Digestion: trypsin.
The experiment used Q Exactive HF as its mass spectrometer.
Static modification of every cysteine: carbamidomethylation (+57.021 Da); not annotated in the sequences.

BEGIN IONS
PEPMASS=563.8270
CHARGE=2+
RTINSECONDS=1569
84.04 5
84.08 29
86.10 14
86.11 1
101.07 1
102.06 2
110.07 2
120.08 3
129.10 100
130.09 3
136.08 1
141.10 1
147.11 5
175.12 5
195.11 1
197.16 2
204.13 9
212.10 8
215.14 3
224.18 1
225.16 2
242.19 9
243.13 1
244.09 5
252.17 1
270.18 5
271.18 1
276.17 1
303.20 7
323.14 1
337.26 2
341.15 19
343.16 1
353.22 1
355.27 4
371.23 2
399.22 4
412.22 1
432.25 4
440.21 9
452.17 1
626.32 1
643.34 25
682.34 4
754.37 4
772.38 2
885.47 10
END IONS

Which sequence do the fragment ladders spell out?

A precursor at m/z 563.8270 with charge 2+ means a neutral mass of 1125.639 Da.

y ions, from the C-terminus, starting at water plus a proton (19.018):
y1 147.11: +128.09 = K
y2 204.13: +57.02 = G
y3 303.20: +99.07 = V
y4 432.25: +129.05 = E
y6 643.34: +211.09 = maybe N + P; order not shown
y7 772.38: +129.04 = E
y8 885.47: +113.09 = L/I
Interval from the last y ion to the full peptide (MH+): 241.18 = maybe K + L/I; order not shown

The b ions, taken from the N-terminus, build up from a proton (1.007):
b2 242.19: +241.18 = maybe K + L/I; order not shown
b3 355.27: +113.08 = L/I

Combined: [241.18]LE[211.09]EVGK. These steps give only the mass of each gap. Any L could be I.

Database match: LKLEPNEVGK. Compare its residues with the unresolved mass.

- LK: calculated 241.179, observed 241.18
- PN: calculated 211.096, observed 211.09
The peptide's calculated mass is 1125.639 Da.

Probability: 0.99
Assigned peaks: 84.04 (Imm-E-H2O), 84.08 (Imm-K-NH3), 86.10 (Imm-L/I), 102.06 (Imm-E), 129.10 (y1-H2O), 130.09 (y1-NH3), 147.11 (y1), 204.13 (y2), 224.18 (b2-H2O), 225.16 (b2-NH3), 242.19 (b2), 303.20 (y3), 323.14 (internal-EPN-H2O), 337.26 (b3-H2O), 341.15 (internal-EPN), 343.16 (internal-NEV), 353.22 (internal-KLE-H2O), 355.27 (b3), 371.23 (internal-KLE), 432.25 (y4), 440.21 (internal-PNEV), 626.32 (y6-NH3), 643.34 (y6), 754.37 (y7-H2O), 772.38 (y7), 885.47 (y8)